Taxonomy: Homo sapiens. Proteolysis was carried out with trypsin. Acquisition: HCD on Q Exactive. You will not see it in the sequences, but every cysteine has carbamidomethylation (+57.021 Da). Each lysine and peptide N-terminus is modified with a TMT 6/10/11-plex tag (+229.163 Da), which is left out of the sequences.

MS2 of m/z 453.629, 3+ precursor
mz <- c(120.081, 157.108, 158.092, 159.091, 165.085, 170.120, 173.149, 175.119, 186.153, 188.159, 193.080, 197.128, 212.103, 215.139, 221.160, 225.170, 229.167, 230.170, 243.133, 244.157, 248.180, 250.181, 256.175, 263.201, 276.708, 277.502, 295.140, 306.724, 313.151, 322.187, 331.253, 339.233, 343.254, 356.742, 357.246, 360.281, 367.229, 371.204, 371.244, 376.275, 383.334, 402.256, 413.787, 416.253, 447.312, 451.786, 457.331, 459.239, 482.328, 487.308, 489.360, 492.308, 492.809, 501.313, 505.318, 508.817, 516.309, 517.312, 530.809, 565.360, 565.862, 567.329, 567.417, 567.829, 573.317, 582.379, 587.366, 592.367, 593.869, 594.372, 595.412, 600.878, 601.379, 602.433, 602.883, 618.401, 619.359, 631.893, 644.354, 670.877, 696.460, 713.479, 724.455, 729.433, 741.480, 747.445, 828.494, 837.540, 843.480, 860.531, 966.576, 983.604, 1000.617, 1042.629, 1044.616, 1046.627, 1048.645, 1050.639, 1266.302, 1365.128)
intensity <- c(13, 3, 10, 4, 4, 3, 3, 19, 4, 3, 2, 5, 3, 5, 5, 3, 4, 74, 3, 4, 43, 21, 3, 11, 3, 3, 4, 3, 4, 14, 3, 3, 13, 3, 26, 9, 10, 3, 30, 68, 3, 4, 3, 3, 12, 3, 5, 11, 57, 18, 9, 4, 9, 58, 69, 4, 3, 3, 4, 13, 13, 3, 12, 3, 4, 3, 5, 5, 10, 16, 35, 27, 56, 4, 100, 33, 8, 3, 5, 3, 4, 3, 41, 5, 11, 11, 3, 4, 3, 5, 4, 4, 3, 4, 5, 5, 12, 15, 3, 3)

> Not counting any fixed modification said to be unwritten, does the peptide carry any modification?
No.

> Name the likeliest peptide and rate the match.
LRLELEK, probable, 95%

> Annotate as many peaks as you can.
| m/z | ion |
|---|---|
| 215.139 | int. LE-CO |
| 230.170 | intact tag |
| 243.133 | int. LE |
| 244.157 | y2-H2O++ |
| 250.181 | b2++ |
| 306.724 | b3++ |
| 343.254 | b1 |
| 371.244 | b4++ |
| 376.275 | y1 |
| 482.328 | b2-NH3 |
| 487.308 | y2-H2O |
| 492.308 | b6++ |
| 505.318 | y2 |
| 508.817 | y6++ |
| 595.412 | b3-NH3 |
| 601.379 | y3-NH3 |
| 618.401 | y3 |
| 724.455 | b4-NH3 |
| 729.433 | y4-H2O |
| 741.480 | b4 |
| 747.445 | y4 |
| 837.540 | b5-NH3 |
| 860.531 | y5 |
| 966.576 | b6-NH3 |
| 983.604 | b6 |

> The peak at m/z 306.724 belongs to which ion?
m/z 306.724 is identified as b3++, representing the first 3 residues (LRL), charge 2+.